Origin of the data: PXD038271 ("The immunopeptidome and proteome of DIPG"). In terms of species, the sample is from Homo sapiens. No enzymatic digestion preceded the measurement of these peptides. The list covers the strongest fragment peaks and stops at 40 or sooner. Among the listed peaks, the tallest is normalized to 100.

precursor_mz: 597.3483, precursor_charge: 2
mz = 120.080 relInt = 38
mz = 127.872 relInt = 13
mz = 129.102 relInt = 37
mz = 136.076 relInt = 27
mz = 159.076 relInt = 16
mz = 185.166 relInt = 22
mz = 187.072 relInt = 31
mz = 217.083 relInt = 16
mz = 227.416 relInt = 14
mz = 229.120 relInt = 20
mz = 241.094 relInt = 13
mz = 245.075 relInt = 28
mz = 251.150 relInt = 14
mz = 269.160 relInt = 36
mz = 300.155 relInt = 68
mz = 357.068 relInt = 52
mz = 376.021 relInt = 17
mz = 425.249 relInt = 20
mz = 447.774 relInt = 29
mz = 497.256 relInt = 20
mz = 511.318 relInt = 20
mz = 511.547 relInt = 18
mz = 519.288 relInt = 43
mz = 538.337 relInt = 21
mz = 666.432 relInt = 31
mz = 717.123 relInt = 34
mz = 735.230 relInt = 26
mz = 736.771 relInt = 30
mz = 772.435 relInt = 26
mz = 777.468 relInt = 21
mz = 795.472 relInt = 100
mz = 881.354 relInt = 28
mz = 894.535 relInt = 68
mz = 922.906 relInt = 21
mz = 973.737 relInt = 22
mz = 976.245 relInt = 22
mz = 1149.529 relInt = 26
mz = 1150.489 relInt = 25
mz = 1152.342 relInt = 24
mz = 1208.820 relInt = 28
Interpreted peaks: 269.160 y2 +HL, 425.249 y4 +GV, 538.337 y5 +I, 666.432 y6 +K, 795.472 y7 +E, 894.535 y8 +V, 447.774 y8^2, 187.072 b2 +GE, 300.155 b3 +I, 251.150 y2-H2O, 777.468 y7-H2O, 159.076 a2
ID: GEIVEKIGVHL
Certainty: 0.99
Theoretical neutral mass: 1192.6816 Da | Matched intensity: 39% | Bonds covered: 7 of 10 | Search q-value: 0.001 | From protein: DNA-directed RNA polymerase III subunit RPC3 (POLR3C, Q9BUI4) | Residues: 18-28 | Stretches of unproven order: G1-E2, G8-V9, H10-L11